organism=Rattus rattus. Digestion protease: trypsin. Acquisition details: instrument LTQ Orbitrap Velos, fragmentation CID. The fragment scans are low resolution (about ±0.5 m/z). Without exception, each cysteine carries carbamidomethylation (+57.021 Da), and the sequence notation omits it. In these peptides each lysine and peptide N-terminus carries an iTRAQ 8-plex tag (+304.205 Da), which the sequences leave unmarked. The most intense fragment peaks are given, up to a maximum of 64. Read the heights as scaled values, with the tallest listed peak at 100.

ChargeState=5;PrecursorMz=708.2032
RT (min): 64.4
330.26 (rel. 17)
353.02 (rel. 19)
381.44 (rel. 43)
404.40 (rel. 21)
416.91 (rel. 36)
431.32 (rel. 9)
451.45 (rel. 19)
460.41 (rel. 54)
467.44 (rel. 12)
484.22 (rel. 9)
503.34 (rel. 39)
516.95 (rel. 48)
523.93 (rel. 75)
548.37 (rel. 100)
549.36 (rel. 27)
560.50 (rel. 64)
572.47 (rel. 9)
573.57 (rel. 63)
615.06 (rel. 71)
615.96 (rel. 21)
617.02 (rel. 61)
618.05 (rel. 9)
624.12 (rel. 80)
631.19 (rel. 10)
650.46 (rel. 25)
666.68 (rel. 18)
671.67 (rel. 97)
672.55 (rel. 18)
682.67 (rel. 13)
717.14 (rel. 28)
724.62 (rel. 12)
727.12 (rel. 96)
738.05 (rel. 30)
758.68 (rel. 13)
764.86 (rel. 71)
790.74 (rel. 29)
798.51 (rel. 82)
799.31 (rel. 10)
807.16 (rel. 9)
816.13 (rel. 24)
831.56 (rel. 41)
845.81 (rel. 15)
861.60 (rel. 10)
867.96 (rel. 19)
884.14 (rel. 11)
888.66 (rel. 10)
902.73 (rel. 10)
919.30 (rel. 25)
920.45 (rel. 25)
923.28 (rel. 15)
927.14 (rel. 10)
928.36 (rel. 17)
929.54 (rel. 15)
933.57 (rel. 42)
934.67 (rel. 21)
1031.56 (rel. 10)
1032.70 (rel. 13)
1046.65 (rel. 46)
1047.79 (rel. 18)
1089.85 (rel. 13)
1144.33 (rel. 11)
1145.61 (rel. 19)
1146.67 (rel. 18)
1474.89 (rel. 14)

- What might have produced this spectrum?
  1. VVFGPELVTLDPEEQFTVLSLSAGRPK: confident

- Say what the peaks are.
  y2 548.37
y17^3 727.12
y19^3 798.51
b7^2 523.93
y18^3 764.86
y8^2 560.50
y9^2 617.02
y6^2 460.41
y7^2 516.95
b7 1046.65
y4^2 381.44
b6 933.57
y20^3 831.56
b2 503.34
y5^2 416.91
b11^2 738.05
y12^2 790.74
y11^2 717.14
y2 M+1 549.36
y14^2 919.30
b3 650.46
b6 M+1 934.67
b1 404.40
y1 451.45
y3^2 353.02
b8 1145.61
b7 M+1 1047.79
y10^2 666.68
b11 1474.89
y7 1032.70
y17^2 1089.85
b6^2 467.44
b18-H2O^2 1144.33